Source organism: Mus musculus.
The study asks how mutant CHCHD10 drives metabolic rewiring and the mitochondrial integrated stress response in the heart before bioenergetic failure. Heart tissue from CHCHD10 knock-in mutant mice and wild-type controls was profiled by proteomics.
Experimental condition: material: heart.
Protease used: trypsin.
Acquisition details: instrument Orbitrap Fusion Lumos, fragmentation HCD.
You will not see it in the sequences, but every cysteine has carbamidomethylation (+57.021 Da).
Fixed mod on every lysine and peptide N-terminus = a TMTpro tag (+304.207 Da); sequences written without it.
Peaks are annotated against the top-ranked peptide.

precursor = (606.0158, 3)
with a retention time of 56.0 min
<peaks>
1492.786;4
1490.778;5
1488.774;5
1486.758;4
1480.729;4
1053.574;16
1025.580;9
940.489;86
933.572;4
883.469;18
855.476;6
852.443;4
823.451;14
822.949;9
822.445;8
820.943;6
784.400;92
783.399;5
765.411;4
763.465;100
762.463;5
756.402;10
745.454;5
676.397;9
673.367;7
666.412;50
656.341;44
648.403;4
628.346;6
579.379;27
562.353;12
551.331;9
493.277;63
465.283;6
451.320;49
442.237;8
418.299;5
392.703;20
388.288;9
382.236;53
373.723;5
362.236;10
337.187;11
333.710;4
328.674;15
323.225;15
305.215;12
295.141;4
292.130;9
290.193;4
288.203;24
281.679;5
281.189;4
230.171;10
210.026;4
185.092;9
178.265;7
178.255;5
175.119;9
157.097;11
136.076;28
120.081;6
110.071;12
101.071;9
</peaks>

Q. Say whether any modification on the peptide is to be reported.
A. No.

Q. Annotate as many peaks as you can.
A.
y1	451.320
y2	579.379
y2^2+	290.193
y3	666.412
y3^2+	333.710
y4	763.465
y4^2+	382.236
y6	933.572
b1	362.236
b2	493.277
b3	656.341
b4	784.400
b5	883.469
b6	940.489
b7	1053.574
y2-NH3	562.353
y2-NH3^2+	281.679
y3-H2O	648.403
y4-H2O	745.454
y4-NH3^2+	373.723
a2	465.283
a3	628.346
a4	756.402
a5	855.476
a7	1025.580
int VG	157.097
int PS	185.092
int YQ	292.130
imm. Q	101.071
imm. Y	136.076
intact tag	305.215

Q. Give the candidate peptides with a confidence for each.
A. GMYQVGLPSQK (prob. 0.99)